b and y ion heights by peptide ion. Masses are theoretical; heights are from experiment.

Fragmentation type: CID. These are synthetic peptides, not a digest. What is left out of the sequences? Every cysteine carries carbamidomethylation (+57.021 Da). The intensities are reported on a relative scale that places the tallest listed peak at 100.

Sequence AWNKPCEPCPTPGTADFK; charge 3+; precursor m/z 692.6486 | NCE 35
<pre>
258.124  18 [b2]
294.181  13 [y2]
368.187  8 [y7++]
372.167  6 [b3]
409.208  1 [y3]
443.697  4 [b7++]
467.237  32 [y9++]
480.245  2 [y4]
492.224  4 [b8++]
500.262  13 [b4]
547.253  2 [y10++]
572.239  58 [b9++]
581.293  1 [y5]
595.779  44 [y11++]
597.314  4 [b5]
620.766  2 [b10++]
638.314  3 [y6]
660.300  4 [y12++]
671.289  32 [b11++]
735.367  56 [y7]
740.316  2 [y13++]
757.345  5 [b6]
788.842  31 [y14++]
836.415  3 [y8]
852.890  19 [y15++]
886.388  47 [b7]
891.882  17 [b16++]
909.911  100 [y16++]
933.468  80 [y9]
965.417  3 [b17++]
1093.498  2 [y10]
1143.471  23 [b9]
1190.551  5 [y11]
1341.571  2 [b11]
</pre>

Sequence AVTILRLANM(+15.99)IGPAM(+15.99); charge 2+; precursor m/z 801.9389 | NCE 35
<pre>
237.090  3 [y2]
272.160  1 [b3]
334.143  33 [y3]
384.261  2 [b7++]
385.245  2 [b4]
391.165  66 [y4]
498.329  2 [b5]
504.249  19 [y5]
550.318  34 [b10++]
606.860  2 [b11++]
609.820  3 [y11++]
635.371  20 [b12++]
651.284  15 [y6]
654.430  18 [b6]
666.362  10 [y12++]
683.897  13 [b13++]
716.886  3 [y13++]
719.416  46 [b14++]
765.327  45 [y7]
766.420  20 [y14++]
767.514  15 [b7]
836.364  5 [y8]
838.551  53 [b8]
949.448  10 [y9]
952.594  17 [b9]
1099.629  25 [b10]
1105.549  7 [y10]
1212.713  100 [b11]
1218.633  3 [y11]
1269.735  61 [b12]
1437.825  12 [b14]
</pre>

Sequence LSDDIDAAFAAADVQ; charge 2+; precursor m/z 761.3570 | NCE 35
<pre>
246.145  4 [y2]
361.172  7 [y3]
431.177  4 [b4]
432.209  22 [y4]
503.246  30 [y5]
544.261  18 [b5]
574.283  75 [y6]
659.288  15 [b6]
721.352  100 [y7]
730.325  42 [b7]
792.389  34 [y8]
801.362  78 [b8]
863.426  12 [y9]
948.431  94 [b9]
978.453  23 [y10]
1019.468  42 [b10]
1090.505  43 [b11]
1091.537  19 [y11]
1161.542  24 [b12]
1276.569  9 [b13]
1375.638  28 [b14]
</pre>

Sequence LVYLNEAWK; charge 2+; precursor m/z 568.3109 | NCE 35
<pre>
213.160  17 [b2]
333.192  4 [y2]
376.223  8 [b3]
404.229  3 [y3]
462.235  24 [y7++]
489.307  8 [b4]
511.769  4 [y8++]
533.272  4 [y4]
603.350  3 [b5]
647.315  18 [y5]
732.393  1 [b6]
760.399  14 [y6]
803.430  4 [b7]
923.462  100 [y7]
989.509  5 [b8]
1022.531  1 [y8]
</pre>

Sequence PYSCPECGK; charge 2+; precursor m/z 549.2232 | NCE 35
<pre>
204.134  1 [y2]
261.123  18 [b2]
348.155  8 [b3]
364.165  10 [y3]
375.649  1 [y6++]
419.165  1 [y7++]
493.208  3 [y4]
500.697  8 [y8++]
508.186  14 [b4]
590.260  26 [y5]
734.281  6 [b6]
750.291  18 [y6]
837.323  100 [y7]
894.312  2 [b7]
951.333  2 [b8]
1000.386  14 [y8]
</pre>

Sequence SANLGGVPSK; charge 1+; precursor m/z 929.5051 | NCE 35
<pre>
331.198  100 [y3]
386.203  7 [b4]
430.266  14 [y4]
443.225  4 [b5]
487.287  14 [y5]
500.246  14 [b6]
544.309  25 [y6]
599.315  63 [b7]
657.393  32 [y7]
696.367  4 [b8]
771.436  26 [y8]
783.400  5 [b9]
842.473  2 [y9]
</pre>

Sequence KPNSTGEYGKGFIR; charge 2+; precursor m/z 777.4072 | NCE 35
<pre>
226.155  2 [b2]
288.203  2 [y2]
340.198  2 [b3]
357.674  2 [b7++]
427.230  1 [b4]
435.271  2 [y3]
492.293  14 [y4]
513.772  1 [y9++]
528.278  3 [b5]
564.296  2 [y10++]
585.299  2 [b6]
607.812  7 [y11++]
620.388  4 [y5]
664.833  19 [y12++]
677.409  13 [y6]
690.351  2 [b13++]
713.360  100 [y13++]
714.342  13 [b7]
840.473  23 [y7]
877.405  4 [b8]
934.427  2 [b9]
969.515  5 [y8]
1026.537  22 [y9]
1062.521  5 [b10]
1127.584  13 [y10]
1214.616  26 [y11]
1328.659  14 [y12]
1379.695  4 [b13]
1425.712  12 [y13]
</pre>

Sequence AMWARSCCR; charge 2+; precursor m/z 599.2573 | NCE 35
<pre>
175.119  10 [y1]
203.085  8 [b2]
291.610  2 [y4++]
335.150  9 [y2]
352.171  2 [b6++]
369.660  4 [y5++]
389.164  16 [b3]
405.179  9 [y6++]
432.186  5 [b7++]
460.201  13 [b4]
495.180  16 [y3]
498.219  23 [y7++]
512.202  3 [b8++]
563.739  14 [y8++]
582.212  100 [y4]
616.302  25 [b5]
703.334  8 [b6]
738.313  2 [y5]
809.351  3 [y6]
863.365  16 [b7]
995.430  9 [y7]
1023.396  21 [b8]
</pre>

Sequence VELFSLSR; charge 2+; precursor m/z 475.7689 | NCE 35
<pre>
175.119  2 [y1]
229.118  48 [b2]
262.151  6 [y2]
342.202  20 [b3]
361.713  6 [y6++]
375.235  7 [y3]
426.235  2 [y7++]
462.267  23 [y4]
489.271  5 [b4]
576.303  3 [b5]
609.336  42 [y5]
689.387  4 [b6]
722.420  100 [y6]
851.462  4 [y7]
</pre>

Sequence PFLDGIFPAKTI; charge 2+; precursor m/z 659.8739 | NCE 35
<pre>
233.150  12 [y2]
245.128  29 [b2]
358.213  19 [b3]
361.245  12 [y3]
432.282  4 [y4]
473.239  64 [b4]
529.334  100 [y5]
530.261  30 [b5]
537.813  2 [y10++]
594.327  44 [b11++]
611.348  1 [y11++]
643.345  52 [b6]
676.403  66 [y6]
789.487  7 [y7]
790.413  63 [b7]
846.508  39 [y8]
887.466  3 [b8]
958.503  22 [b9]
961.535  27 [y9]
1074.619  36 [y10]
1086.598  38 [b10]
1187.646  3 [b11]
1221.688  6 [y11]
</pre>

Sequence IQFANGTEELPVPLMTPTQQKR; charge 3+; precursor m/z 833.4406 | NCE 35
<pre>
242.150  2 [b2]
389.218  4 [b3]
460.255  2 [b4]
574.298  3 [b5]
631.320  2 [b6]
649.866  1 [y11++]
732.367  2 [b7]
757.432  5 [y6]
819.456  10 [y14++]
858.479  3 [y7]
861.410  2 [b8]
883.977  20 [y15++]
934.501  16 [y16++]
963.012  34 [y17++]
989.520  2 [y8]
990.453  3 [b9]
1020.033  36 [y18++]
1055.552  32 [y19++]
1103.537  3 [b10]
1129.086  100 [y20++]
1199.656  4 [y10]
1200.589  3 [b11]
1299.658  3 [b12]
1395.778  2 [y12]
</pre>

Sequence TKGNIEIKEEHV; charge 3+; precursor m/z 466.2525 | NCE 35
<pre>
230.150  5 [b2]
255.145  2 [y2]
321.166  3 [y5++]
322.174  1 [b6++]
377.708  24 [y6++]
378.716  12 [b7++]
384.188  4 [y3]
401.214  1 [b4]
442.230  5 [y7++]
498.772  5 [y8++]
507.285  3 [b9++]
513.230  7 [y4]
514.298  4 [b5]
555.793  2 [y9++]
571.806  6 [b10++]
584.304  100 [y10++]
640.336  15 [b11++]
641.325  15 [y5]
643.341  11 [b6]
648.351  5 [y11++]
754.409  4 [y6]
756.425  3 [b7]
883.452  2 [y7]
</pre>

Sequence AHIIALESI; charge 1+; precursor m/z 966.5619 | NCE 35
<pre>
322.187  11 [b3]
435.271  12 [b4]
461.261  2 [y4]
506.309  30 [b5]
619.393  54 [b6]
645.382  4 [y6]
748.435  100 [b7]
758.466  3 [y7]
835.467  69 [b8]
</pre>